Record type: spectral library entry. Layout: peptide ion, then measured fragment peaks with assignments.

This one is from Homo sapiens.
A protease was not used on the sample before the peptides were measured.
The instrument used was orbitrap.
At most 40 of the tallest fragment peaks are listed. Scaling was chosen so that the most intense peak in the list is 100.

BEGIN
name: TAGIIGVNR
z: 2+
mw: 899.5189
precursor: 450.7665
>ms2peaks
882.517/3.3%
800.496/1.2%
799.480/4.2% y8
728.443/90.2% y7
711.415/1.3% y7-NH3
671.416/8.3% y6
558.337/100.0% y5
541.309/4.9% y5-NH3
445.252/57.8% y4
428.226/1.5% y4-NH3
419.749/1.8%
388.230/3.7% y3
343.198/11.2% b4
325.189/1.7% b4-H2O
315.203/22.9% a4
297.196/1.2%
289.162/3.7% y2
279.673/2.4% y5++
272.135/3.7% y2-NH3
255.107/1.2%
242.150/1.7% internal AGI
230.114/48.5% b3
217.065/4.6%
212.104/2.3% b3-H2O
199.180/1.3%
187.108/1.5%
175.119/7.8% y1
173.092/38.9% b2
171.112/2.8% internal GI
161.092/1.0%
145.098/57.9% a2
143.118/18.2% internal GI-CO
129.103/2.2%
120.081/2.3%
101.071/5.8%
86.097/23.7% immonium L/I
84.082/1.2%
74.061/11.5% a1
72.082/3.1% immonium V
70.066/2.8%
END
Probability correct: 99%

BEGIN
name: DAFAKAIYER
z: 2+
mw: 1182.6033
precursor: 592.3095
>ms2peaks
1183.607/100.0% precursor
1165.587/6.5%
1068.594/18.9% y9
997.553/42.3% y8
970.566/52.6%
952.551/2.1%
857.487/24.4%
850.476/57.9% y7
839.470/6.0%
779.444/63.0% y6
728.443/25.6%
651.347/68.3% y5
627.395/11.8%
604.311/6.2% b6
580.309/20.4% y4
570.375/4.7%
534.301/2.1%
467.226/11.1% y3
450.199/2.6% y3-NH3
405.177/7.4% b4
381.711/2.5% y6-NH3++
334.140/27.1% b3
326.245/2.1%
318.147/2.1%
289.119/6.2%
243.135/4.9%
232.142/2.3%
219.113/4.2% internal AF
215.139/4.1%
213.160/18.7%
200.140/9.9% internal AK
191.118/4.5% internal AF-CO
187.072/12.5% b2
185.165/19.7%
175.119/13.6% y1
159.077/10.6% a2
129.103/23.7%
120.081/50.3% immonium F
86.097/16.6% immonium L/I
84.082/4.0% immonium K-NH3
END
Probability correct: 99%

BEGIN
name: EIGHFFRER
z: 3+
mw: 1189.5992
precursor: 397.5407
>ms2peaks
1172.600/44.9%
1154.591/3.9%
1061.571/8.0% y8
948.482/100.0% y7
931.453/8.0% y7-NH3
891.460/27.3% y6
792.374/1.0%
754.394/33.3% y5
737.373/6.1% y5-NH3
590.308/5.6% y4-NH3
521.771/1.1%
448.714/1.5%
437.718/2.0% y6-NH3++
419.203/2.0% b4-H2O
395.205/1.6%
391.208/4.3%
342.156/1.8% internal GHF
305.154/1.7%
304.169/5.4% y4++
225.124/2.7% b2-H2O
217.532/1.4%
215.139/12.4% a2
201.124/1.4%
197.129/20.6%
195.088/10.1% internal GH
185.093/1.3%
178.062/2.8%
175.120/9.2% y1
170.117/1.8%
167.093/5.2% internal GH-CO
136.076/3.8%
129.102/5.1%
129.066/6.5%
120.081/14.4% immonium F
112.087/2.0% immonium R-NH3
110.072/6.1% immonium H
102.056/4.0% a1
86.097/18.1% immonium L/I
84.081/4.4%
84.044/4.7% immonium E-H2O
END
Probability correct: 99%

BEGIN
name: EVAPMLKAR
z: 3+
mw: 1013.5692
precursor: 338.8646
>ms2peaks
786.466/31.5% y7
768.457/3.5%
715.428/100.0% y6
671.415/9.4%
618.374/30.0% y5
545.339/2.2%
517.346/2.8%
487.335/26.9% y4
374.252/8.3% y3
321.143/2.3%
309.693/5.3% y5++
307.703/2.8%
277.083/3.6%
246.157/2.9% y2
229.100/5.0% internal PM
217.773/2.1%
211.108/3.3% b2-H2O
203.103/2.9%
201.124/3.7% a2
201.105/8.0% internal PM-CO
197.128/3.5%
183.113/36.1%
175.119/5.8% y1
171.113/2.1% internal VA
169.098/4.3% internal AP
159.113/3.7%
159.101/1.6%
155.117/2.0%
153.103/4.5%
143.118/2.5% internal VA-CO
141.103/5.7% internal AP-CO
138.091/2.2%
129.102/6.1%
120.081/4.0%
104.054/3.0% immonium M
86.097/9.9% immonium L/I
84.081/2.5% immonium K-NH3
84.045/7.2% immonium E-H2O
74.061/4.0%
72.082/19.0% immonium V
END
Probability correct: 99%

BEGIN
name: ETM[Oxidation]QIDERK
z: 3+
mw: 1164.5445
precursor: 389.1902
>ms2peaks
1083.543/40.2%
1065.511/19.1%
1048.509/36.2%
935.464/22.5% y7
877.436/20.1%
871.460/23.7% y7-CH4SO
863.507/39.0%
854.433/15.4%
771.397/100.0% y6-NH3
660.366/34.9% y5
547.284/30.9% y4
450.716/14.8%
432.257/37.3% y3
414.246/57.3% y3-H2O
394.715/9.7% y6++
385.713/17.7% y6-H2O++
377.149/8.8% internal TM[Oxidation]Q
371.701/13.7%
371.231/29.6%
359.230/27.5%
342.113/22.7%
303.214/9.2% y2
294.676/9.4%
274.146/22.9% y4++
213.088/10.2% b2-H2O
197.129/16.7%
195.077/15.6%
185.093/22.4%
175.119/16.4%
172.097/8.9%
171.113/19.6%
167.081/11.3%
152.111/13.5% y2++
140.071/31.9%
129.103/24.1% y1-H2O
110.072/10.3%
102.056/15.8% a1
86.097/33.4% immonium L/I
84.082/24.2% immonium K-NH3
84.043/37.8%
END
Probability correct: 99%